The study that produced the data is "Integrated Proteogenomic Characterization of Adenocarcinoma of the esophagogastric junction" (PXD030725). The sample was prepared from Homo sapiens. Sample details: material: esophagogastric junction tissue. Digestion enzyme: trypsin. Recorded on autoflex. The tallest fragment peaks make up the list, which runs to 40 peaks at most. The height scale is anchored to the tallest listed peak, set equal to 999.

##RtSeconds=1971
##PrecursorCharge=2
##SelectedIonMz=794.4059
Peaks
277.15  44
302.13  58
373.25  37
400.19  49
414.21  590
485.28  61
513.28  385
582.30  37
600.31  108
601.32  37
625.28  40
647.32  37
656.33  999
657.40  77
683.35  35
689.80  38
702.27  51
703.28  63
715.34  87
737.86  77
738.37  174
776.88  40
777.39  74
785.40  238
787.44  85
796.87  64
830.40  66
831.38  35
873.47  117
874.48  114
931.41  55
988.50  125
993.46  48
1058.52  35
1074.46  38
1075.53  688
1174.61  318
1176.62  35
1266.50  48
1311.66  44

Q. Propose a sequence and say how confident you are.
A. {"LYHVSDSEGNLVVR": "99%"}

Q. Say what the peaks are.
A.
mz,ion
373.25,y3
400.19,internal YHV
414.21,b3
485.28,a4
513.28,b4
582.30,b5-H2O
600.31,b5
647.32,y12-H2O++
656.33,y12++
657.40,y6
715.34,b6
737.86,y13++
785.40,p-H2O++
873.47,y8
931.41,b8
988.50,y9
1058.52,y10-NH3
1075.53,y10
1174.61,y11
1311.66,y12